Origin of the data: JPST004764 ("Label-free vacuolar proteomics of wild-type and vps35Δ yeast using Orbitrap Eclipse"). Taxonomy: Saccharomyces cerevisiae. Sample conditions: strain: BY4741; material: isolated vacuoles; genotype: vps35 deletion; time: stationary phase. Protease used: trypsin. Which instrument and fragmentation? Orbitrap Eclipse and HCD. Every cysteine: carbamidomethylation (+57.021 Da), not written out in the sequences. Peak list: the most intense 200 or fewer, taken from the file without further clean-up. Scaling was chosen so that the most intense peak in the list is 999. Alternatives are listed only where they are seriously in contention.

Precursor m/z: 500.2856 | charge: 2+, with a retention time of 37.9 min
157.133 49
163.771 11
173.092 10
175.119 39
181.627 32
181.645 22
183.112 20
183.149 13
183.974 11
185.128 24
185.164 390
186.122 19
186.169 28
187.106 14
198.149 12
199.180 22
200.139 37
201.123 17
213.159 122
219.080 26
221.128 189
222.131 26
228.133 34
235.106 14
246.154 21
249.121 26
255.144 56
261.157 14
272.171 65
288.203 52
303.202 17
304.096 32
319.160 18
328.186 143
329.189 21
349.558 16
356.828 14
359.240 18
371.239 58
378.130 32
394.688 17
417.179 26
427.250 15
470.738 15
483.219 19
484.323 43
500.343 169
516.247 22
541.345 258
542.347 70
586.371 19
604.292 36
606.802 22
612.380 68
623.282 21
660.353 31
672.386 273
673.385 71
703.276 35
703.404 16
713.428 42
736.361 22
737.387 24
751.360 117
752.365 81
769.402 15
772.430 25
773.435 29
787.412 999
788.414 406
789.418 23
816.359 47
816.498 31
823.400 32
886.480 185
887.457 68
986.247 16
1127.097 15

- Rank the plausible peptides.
  IVDMGLVPR 99%

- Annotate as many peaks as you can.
  - 175.119: y1
- 185.164: a2
- 186.169: a2 iso1
- 213.159: b2
- 255.144: y2-NH3
- 272.171: y2
- 304.096: int. DMG
- 328.186: b3
- 329.189: b3 iso1
- 371.239: y3
- 417.179: int. DMGL
- 484.323: y4
- 516.247: b5
- 541.345: y5
- 542.347: y5 iso1
- 672.386: y6
- 673.385: y6 iso1
- 769.402: y7-H2O
- 787.412: y7
- 788.414: y7 iso1
- 789.418: y7 iso2
- 886.480: y8

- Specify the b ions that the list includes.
  b2, b3 and b5.

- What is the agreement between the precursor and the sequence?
  -1.6 ppm, based on a calculated m/z of 500.2864.

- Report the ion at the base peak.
  m/z 787.412 is labelled y7, which refers to the last 7 residues (DMGLVPR), charge 1+.

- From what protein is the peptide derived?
  GPI transamidase component GAA1 (GAA1, P39012), residues 11 to 19.